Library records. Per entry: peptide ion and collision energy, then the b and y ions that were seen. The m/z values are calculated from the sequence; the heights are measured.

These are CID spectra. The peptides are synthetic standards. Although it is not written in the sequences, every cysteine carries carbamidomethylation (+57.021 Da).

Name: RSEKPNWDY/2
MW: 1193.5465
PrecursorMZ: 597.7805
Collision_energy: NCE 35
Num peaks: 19
182.081 1 y1
244.140 2 b2
251.143 1 b4(2+)
297.108 2 y2
299.669 1 b5(2+)
356.690 2 b6(2+)
373.183 14 b3
449.730 10 b7(2+)
476.214 2 y7(2+)
483.187 4 y3
501.278 37 b4
507.244 100 b8(2+)
694.283 17 y5
712.374 16 b6
822.378 3 y6
898.453 2 b7
951.421 1 y7
1013.480 1 b8
1038.453 1 y8

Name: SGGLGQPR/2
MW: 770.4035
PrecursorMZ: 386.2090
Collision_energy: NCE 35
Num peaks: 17
145.061 4 b2
175.119 3 y1
202.082 10 b3
229.130 1 y4(2+)
272.172 27 y2
285.672 4 y5(2+)
314.182 12 y6(2+)
315.166 43 b4
342.693 3 y7(2+)
372.188 5 b5
400.230 8 y3
457.252 100 y4
500.246 12 b6
570.336 8 y5
597.299 1 b7
627.357 12 y6
684.379 1 y7

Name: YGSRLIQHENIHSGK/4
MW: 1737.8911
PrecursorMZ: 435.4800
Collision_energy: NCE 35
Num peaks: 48
143.413 1 y4(3+)
146.087 1 y3(2+)
147.113 4 y1
204.134 2 y2
214.616 3 y4(2+)
219.122 1 y6(3+)
221.092 3 b2
232.616 1 b4(2+)
262.136 1 y7(3+)
271.158 1 y5(2+)
289.158 1 b5(2+)
291.166 10 y3
307.823 2 y8(3+)
308.124 2 b3
319.175 1 b8(3+)
328.180 2 y6(2+)
345.700 4 b6(2+)
350.509 1 y9(3+)
362.189 1 b9(3+)
388.204 1 y10(3+)
392.701 6 y7(2+)
400.204 6 b10(3+)
409.730 5 b7(2+)
428.225 8 y4
461.230 29 y8(2+)
464.225 7 b4
477.932 8 y12(3+)
478.259 8 b8(2+)
483.585 6 b12(3+)
506.943 32 y13(3+)
512.595 2 b13(3+)
525.260 3 y9(2+)
525.950 100 y14(3+)
541.309 2 y5
542.780 3 b9(2+)
577.309 2 b5
581.802 2 y10(2+)
599.802 11 b10(2+)
638.344 2 y11(2+)
655.352 6 y6
656.344 11 b11(2+)
690.393 3 b6
716.394 1 y12(2+)
724.873 3 b12(2+)
768.389 1 b13(2+)
784.395 3 y7
818.452 2 b7
921.454 1 y8

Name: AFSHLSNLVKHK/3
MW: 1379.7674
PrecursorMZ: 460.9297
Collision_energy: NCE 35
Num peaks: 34
142.589 1 y2(2+)
147.113 3 y1
206.637 1 y3(2+)
219.113 18 b2
222.106 1 b4(2+)
256.171 1 y4(2+)
284.172 5 y2
306.145 5 b3
312.713 1 y5(2+)
322.164 1 b6(2+)
369.735 2 y6(2+)
379.185 1 b7(2+)
412.267 8 y3
413.251 7 y7(2+)
435.727 5 b8(2+)
443.204 13 b4
469.793 4 y8(2+)
485.261 2 b9(2+)
511.335 10 y4
538.322 19 y9(2+)
549.309 1 b10(2+)
556.288 6 b5
581.838 100 y10(2+)
617.838 15 b11(2+)
624.419 3 y5
643.320 2 b6
655.372 7 y11(2+)
738.462 1 y6
757.363 6 b7
825.494 2 y7
870.447 6 b8
938.578 1 y8
969.515 3 b9
1097.610 2 b10

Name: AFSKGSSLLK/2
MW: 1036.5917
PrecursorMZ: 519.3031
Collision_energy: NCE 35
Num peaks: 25
147.113 1 y1
219.113 9 b2
246.134 1 b5(2+)
260.197 5 y2
274.176 1 y5(2+)
306.145 7 b3
333.166 1 b7(2+)
366.734 9 y7(2+)
373.281 5 y3
389.708 2 b8(2+)
410.250 60 y8(2+)
434.240 4 b4
446.250 4 b9(2+)
460.313 5 y4
483.785 36 y9(2+)
491.261 27 b5
547.345 6 y5
578.293 3 b6
604.366 100 y6
665.325 3 b7
732.461 23 y7
778.409 13 b8
819.493 51 y8
891.493 26 b9
966.562 1 y9

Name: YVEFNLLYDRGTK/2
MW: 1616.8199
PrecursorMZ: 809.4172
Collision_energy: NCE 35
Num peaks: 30
248.160 2 y2
263.139 12 b2
305.182 4 y3
370.190 1 y6(2+)
392.182 16 b3
461.283 71 y4
539.250 5 b4
540.296 5 y9(2+)
576.310 27 y5
613.830 51 y10(2+)
653.293 6 b5
657.330 2 b10(2+)
678.351 100 y11(2+)
685.841 1 b11(2+)
727.886 27 y12(2+)
736.364 1 b12(2+)
739.373 93 y6
766.377 22 b6
852.457 81 y7
879.461 14 b7
965.541 42 y8
1042.524 5 b8
1079.584 45 y9
1157.551 22 b9
1226.653 34 y10
1313.652 12 b10
1355.695 28 y11
1370.674 6 b11
1454.764 2 y12
1471.722 15 b12

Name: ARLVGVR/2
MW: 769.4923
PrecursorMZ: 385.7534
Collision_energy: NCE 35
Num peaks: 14
175.119 70 y1
228.146 23 b2
249.163 3 b5(2+)
272.184 9 y5(2+)
274.187 10 y2
298.698 2 b6(2+)
331.209 38 y3
341.230 28 b3
350.235 11 y6(2+)
430.277 35 y4
440.298 19 b4
497.319 22 b5
543.361 100 y5
596.388 87 b6

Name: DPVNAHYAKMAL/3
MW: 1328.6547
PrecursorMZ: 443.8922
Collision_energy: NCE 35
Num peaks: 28
132.102 9 y1
203.139 8 y2
213.087 14 b2
267.159 1 y5(2+)
312.155 14 b3
317.651 7 b6(2+)
334.180 3 y3
348.691 4 y6(2+)
399.182 27 b7(2+)
417.221 20 y7(2+)
426.198 58 b4
434.701 38 b8(2+)
452.739 9 y8(2+)
462.274 3 y4
497.235 4 b5
509.761 49 y9(2+)
533.312 9 y5
559.295 100 y10(2+)
564.269 8 b10(2+)
599.787 21 b11(2+)
607.821 14 y11(2+)
634.294 4 b6
696.375 10 y6
797.358 1 b7
833.434 1 y7
868.395 1 b8
904.471 1 y8
996.490 1 b9

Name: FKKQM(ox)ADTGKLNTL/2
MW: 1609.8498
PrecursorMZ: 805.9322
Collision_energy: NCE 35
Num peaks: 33
233.150 1 y2
276.171 13 b2
347.193 3 y3
404.266 9 b3
431.237 1 y8(2+)
433.215 1 b7(2+)
460.277 5 y4
512.250 1 b9(2+)
532.324 12 b4
540.274 1 y10(2+)
576.298 11 b10(2+)
588.372 8 y5
604.303 2 y11(2+)
632.840 25 b11(2+)
645.393 15 y6
668.350 70 y12(2+)
679.360 9 b5
689.861 60 b12(2+)
732.398 14 y13(2+)
740.385 100 b13(2+)
746.441 96 y7
750.397 15 b6
861.468 16 y8
865.424 85 b7
932.505 19 y9
966.471 12 b8
1023.493 6 b9
1079.540 14 y10
1151.588 30 b10
1207.599 13 y11
1264.672 13 b11
1335.694 13 y12
1378.715 2 b12

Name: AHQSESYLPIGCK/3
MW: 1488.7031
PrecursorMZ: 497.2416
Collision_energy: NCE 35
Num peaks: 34
147.113 1 y1
154.075 1 y2(2+)
169.085 1 b3(2+)
209.103 1 b2
239.128 1 y4(2+)
277.122 1 b5(2+)
287.655 51 y5(2+)
307.143 1 y2
320.638 1 b6(2+)
337.162 1 b3
344.197 10 y6(2+)
364.165 7 y3
402.170 10 b7(2+)
424.194 1 b4
425.728 2 y7(2+)
458.712 83 b8(2+)
469.244 2 y8(2+)
477.249 5 y4
507.238 3 b9(2+)
553.237 1 b5
563.780 5 b10(2+)
574.302 100 y5
577.282 1 y10(2+)
592.291 1 b11(2+)
640.269 1 b6
641.311 1 y11(2+)
672.306 2 b12(2+)
687.386 5 y6
709.840 1 y12(2+)
803.332 18 b7
850.449 1 y7
916.416 20 b8
937.481 1 y8
1013.469 1 b9

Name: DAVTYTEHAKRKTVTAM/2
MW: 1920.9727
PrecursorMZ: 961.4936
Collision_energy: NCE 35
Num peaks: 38
387.187 2 b4
421.212 1 y4
467.779 1 y8(2+)
503.297 1 y9(2+)
522.259 1 y5
550.251 1 b5
558.770 1 b10(2+)
571.827 4 y10(2+)
636.348 3 y11(2+)
650.354 6 y6
651.298 3 b6
686.872 2 y12(2+)
700.868 9 b12(2+)
751.392 7 b13(2+)
768.404 5 y13(2+)
780.341 5 b7
800.926 42 b14(2+)
806.455 19 y7
818.927 18 y14(2+)
851.450 26 b15(2+)
868.462 11 y15(2+)
886.968 100 b16(2+)
903.980 62 y16(2+)
917.400 12 b8
934.550 20 y8
988.437 12 b9
1005.587 20 y9
1116.532 5 b10
1142.646 27 y10
1271.689 12 y11
1272.633 10 b11
1372.737 12 y12
1400.728 6 b12
1501.776 1 b13
1535.800 3 y13
1600.844 2 b14
1636.848 3 y14
1701.892 1 b15